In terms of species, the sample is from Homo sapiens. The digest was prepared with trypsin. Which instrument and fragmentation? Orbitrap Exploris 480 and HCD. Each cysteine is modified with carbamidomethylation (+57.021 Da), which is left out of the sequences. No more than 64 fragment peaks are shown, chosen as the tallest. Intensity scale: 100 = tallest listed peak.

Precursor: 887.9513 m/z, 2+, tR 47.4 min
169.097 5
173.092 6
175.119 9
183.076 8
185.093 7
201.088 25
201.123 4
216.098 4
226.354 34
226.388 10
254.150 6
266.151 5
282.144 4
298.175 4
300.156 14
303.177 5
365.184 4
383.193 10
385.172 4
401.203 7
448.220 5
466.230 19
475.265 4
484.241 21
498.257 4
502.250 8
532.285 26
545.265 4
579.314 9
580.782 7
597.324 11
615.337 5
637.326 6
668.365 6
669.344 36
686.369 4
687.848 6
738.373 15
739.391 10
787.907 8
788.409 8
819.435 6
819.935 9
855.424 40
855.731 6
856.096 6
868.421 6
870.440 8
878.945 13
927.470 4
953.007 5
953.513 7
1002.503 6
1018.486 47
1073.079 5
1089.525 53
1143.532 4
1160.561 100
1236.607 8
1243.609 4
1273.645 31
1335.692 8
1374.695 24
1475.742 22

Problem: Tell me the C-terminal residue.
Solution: R, arginine.

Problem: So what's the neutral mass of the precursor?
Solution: M = (m/z − 1.00728) × 2 = 1773.888 Da.

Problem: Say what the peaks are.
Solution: {"175.119": "y1", "475.265": "y4", "532.285": "y5", "669.344": "y6", "855.424": "y7", "1018.486": "y8", "1089.525": "y9", "545.265": "y9++", "1160.561": "y10", "580.782": "y10++", "1273.645": "y11", "637.326": "y11++", "1374.695": "y12", "687.848": "y12++", "1475.742": "y13", "738.373": "y13++", "787.907": "y14++", "201.088": "b2", "300.156": "b3", "401.203": "b4", "502.250": "b5", "615.337": "b6", "686.369": "b7", "1243.609": "b11", "1143.532": "y10-NH3", "183.076": "b2-H2O", "282.144": "b3-H2O", "383.193": "b4-H2O", "484.241": "b5-H2O", "597.324": "b6-H2O", "668.365": "b7-H2O", "739.391": "b8-H2O", "173.092": "a2", "878.945": "p-H2O++", "201.123": "int. VT", "788.409": "y14++ iso1"}

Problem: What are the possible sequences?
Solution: EAVTTIAAYWHGTQAR
Chance of being right: 0.99

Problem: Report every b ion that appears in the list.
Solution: b2, b3, b4, b5, b6, b7 and b11.

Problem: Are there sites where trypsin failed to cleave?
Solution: Missed cleavages: none.